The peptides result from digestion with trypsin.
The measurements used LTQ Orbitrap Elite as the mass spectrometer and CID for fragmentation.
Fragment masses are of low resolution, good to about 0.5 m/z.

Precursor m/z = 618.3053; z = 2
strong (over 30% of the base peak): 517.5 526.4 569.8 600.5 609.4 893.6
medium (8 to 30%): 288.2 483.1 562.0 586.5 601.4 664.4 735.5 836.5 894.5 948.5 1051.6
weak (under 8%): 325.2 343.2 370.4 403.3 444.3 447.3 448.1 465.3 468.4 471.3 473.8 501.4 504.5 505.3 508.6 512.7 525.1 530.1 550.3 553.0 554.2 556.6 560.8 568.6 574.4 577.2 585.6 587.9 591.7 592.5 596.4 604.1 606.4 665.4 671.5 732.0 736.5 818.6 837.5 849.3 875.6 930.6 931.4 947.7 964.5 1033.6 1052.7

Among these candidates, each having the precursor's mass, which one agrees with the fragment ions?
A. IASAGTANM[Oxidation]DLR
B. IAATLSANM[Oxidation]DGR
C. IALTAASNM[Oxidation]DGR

Select A (IASAGTANM[Oxidation]DLR). How many b and y ions match? 16 for A, 3 for B and 4 for C.

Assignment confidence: high
Labelled peaks:
prec-H2O++: 609.4
y(10)-H2O++: 517.5
y(10)++: 526.4
y(8): 893.6
y(6): 735.5
y(11)++: 562.0
y(10): 1051.6
y(9)++: 483.1
y(7): 836.5
y(5): 664.4
y(8) iso1: 894.5
b(10): 948.5
y(2): 288.2
y(9): 964.5
y(8)++: 447.3
y(4): 550.3
y(6) iso1: 736.5
b(4): 343.2
y(8)-H2O: 875.6
y(3): 403.3
y(10) iso1: 1052.7
b(6): 501.4
y(7) iso1: 837.5